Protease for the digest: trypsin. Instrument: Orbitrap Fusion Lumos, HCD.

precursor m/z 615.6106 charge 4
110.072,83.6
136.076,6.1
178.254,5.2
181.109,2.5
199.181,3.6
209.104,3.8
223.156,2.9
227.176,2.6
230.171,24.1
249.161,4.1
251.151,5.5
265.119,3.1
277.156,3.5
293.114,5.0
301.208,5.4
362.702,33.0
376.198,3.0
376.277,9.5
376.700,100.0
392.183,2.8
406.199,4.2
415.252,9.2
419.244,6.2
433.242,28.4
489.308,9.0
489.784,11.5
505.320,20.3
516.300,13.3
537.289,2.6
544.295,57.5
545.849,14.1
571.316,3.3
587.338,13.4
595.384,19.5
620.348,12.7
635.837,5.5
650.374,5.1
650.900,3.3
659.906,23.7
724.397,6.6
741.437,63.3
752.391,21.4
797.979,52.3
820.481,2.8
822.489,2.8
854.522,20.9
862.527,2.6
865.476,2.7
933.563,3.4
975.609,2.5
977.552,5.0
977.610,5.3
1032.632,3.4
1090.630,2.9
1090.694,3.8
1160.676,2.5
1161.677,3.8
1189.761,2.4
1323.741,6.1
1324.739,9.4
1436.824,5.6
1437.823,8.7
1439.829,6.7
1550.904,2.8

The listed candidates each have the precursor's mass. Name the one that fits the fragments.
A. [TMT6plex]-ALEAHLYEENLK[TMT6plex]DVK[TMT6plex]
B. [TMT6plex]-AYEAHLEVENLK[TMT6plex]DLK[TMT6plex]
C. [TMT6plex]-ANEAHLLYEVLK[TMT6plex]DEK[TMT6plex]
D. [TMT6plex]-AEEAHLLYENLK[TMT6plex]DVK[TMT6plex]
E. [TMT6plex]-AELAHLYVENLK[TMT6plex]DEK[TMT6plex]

Final answer: C, [TMT6plex]-ANEAHLLYEVLK[TMT6plex]DEK[TMT6plex].

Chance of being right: 99%
Marked peaks: Imm-H at 110.072, Imm-Y at 136.076, AH-CO internal at 181.109, LL-CO internal at 199.181, AH internal at 209.104, HL-CO internal at 223.156, LL internal at 227.176, tag ion at 230.171, LY-CO internal at 249.161, HL internal at 251.151, YE-CO internal at 265.119, LY internal at 277.156, YE internal at 293.114, b1 at 301.208, y1 at 376.277, b5²⁺ at 376.700, YEV internal at 392.183, LYE internal at 406.199, b2 at 415.252, b6²⁺ at 433.242, y4²⁺ at 489.308, b7²⁺ at 489.784, y2 at 505.320, a3 at 516.300, b3 at 544.295, y5²⁺ at 545.849, b8²⁺ at 571.316, y6²⁺ at 595.384, y3 at 620.348, b9²⁺ at 635.837, y7-H2O²⁺ at 650.900, y7²⁺ at 659.906, a5 at 724.397, y8²⁺ at 741.437, b5 at 752.391, y9²⁺ at 797.979, precursor³⁺ at 820.481, y10²⁺ at 854.522, b6 at 865.476, y4 at 977.610, y5 at 1090.694, y6 at 1189.761